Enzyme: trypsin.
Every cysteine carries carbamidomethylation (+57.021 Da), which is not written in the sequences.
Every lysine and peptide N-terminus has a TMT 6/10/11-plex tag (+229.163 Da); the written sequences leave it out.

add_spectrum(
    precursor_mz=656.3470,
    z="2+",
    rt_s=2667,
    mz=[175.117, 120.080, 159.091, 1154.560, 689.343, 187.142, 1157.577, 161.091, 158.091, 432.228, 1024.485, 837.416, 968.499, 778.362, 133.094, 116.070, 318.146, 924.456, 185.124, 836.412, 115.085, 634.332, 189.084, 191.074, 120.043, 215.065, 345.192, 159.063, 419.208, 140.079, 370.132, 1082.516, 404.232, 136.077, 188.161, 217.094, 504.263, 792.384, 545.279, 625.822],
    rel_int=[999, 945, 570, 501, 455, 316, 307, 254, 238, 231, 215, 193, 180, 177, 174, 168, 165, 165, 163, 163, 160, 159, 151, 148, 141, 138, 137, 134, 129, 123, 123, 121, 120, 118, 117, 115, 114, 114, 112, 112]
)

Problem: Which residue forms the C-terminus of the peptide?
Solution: Arginine, i.e. R.

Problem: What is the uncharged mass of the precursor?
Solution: It comes to 1310.679 Da, via (m/z − 1.00728) × 2.

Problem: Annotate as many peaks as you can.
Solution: 175.117 is y1; 345.192 is b1; 432.228 is b2; 689.343 is b4; 836.412 is b5; 1024.485 is b7; 158.091 is y1-NH3; 792.384 is y6-NH3; 404.232 is a2; 161.091 is internal-ST-CO; 189.084 is internal-ST; 120.080 is imm(F); 159.091 is imm(W)

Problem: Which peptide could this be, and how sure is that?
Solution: DSAWFSTLR 99%

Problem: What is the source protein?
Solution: Palmitoyl-protein thioesterase 1 (HaLaN_00078, A0A699Y8J5, Haematococcus lacustris), residues 162 to 170.

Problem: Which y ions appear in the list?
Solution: y1.